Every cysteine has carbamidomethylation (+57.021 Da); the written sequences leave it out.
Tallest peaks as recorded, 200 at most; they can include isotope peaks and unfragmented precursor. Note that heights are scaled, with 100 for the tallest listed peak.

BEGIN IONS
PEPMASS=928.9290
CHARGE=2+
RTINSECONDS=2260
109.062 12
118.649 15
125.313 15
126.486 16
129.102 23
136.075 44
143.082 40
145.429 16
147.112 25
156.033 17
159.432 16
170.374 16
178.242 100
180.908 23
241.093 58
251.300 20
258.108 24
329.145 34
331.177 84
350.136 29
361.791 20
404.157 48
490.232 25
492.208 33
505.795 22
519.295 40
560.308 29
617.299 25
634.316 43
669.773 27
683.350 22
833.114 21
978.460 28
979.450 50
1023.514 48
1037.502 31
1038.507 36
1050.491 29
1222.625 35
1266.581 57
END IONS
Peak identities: 147.112 -> y1+; 519.295 -> y4+; 634.316 -> y5+; 1266.581 -> y11+; 143.082 -> b2+; 329.145 -> b4+; 492.208 -> b5+; 129.102 -> y1-H2O+; 331.177 -> y2-H2O+; 258.108 -> internal AAD; 350.136 -> internal ADY; 136.075 -> immonium Y
Candidate: AAADYVTTSVDEDGIW(ox)K [40%]; anything else [60%]

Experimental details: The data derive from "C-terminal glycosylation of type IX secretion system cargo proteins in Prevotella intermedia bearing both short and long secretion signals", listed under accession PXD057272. This one is from Prevotella intermedia ATCC 25611 = DSM 20706. Experimental condition: strain: ATCC 25611; medium: brain-heart infusion and tryptic soy broth with hemin, vitamin K and cysteine; time: 24 h growth. Digestion protease: trypsin. Mass spectrometer: Orbitrap Fusion Lumos.